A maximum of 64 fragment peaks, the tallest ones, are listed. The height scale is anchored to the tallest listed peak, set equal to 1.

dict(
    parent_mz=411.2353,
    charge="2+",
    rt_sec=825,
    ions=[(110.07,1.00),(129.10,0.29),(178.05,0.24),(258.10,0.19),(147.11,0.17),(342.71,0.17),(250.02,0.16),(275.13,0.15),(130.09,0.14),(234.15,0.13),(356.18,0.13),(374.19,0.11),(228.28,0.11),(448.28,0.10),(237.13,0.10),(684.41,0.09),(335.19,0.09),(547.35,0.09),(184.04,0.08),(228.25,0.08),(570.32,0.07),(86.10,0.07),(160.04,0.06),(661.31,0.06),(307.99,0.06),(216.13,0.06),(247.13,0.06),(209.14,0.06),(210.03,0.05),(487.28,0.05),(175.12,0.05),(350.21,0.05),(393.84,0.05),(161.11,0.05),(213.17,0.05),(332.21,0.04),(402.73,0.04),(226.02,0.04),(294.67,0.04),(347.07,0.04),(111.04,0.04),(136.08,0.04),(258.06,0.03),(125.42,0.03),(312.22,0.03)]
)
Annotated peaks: imm H at 110.07; y1-H2O at 129.10; y1 at 147.11; y6(2+) at 342.71; b2 at 275.13; y1-NH3 at 130.09; y2 at 234.15; b3-H2O at 356.18; b3 at 374.19; y4 at 448.28; internal HV at 237.13; y6 at 684.41; y3 at 335.19; y5 at 547.35; b5-H2O at 570.32; imm L/I at 86.10; y2-H2O at 216.13; a2 at 247.13; internal HV-CO at 209.14; b4 at 487.28
Proposed sequence: HHVLTSK, 0.99
Modifications: none
Calculated mass: 820.4555 Da
Error: +0.6 ppm
Share of listed intensity explained: 65%
Observed mass: 820.456 Da

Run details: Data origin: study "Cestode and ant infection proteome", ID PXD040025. The sample under study is from Temnothorax nylanderi. Cleavage enzyme: trypsin. Acquisition: HCD on Q Exactive HF.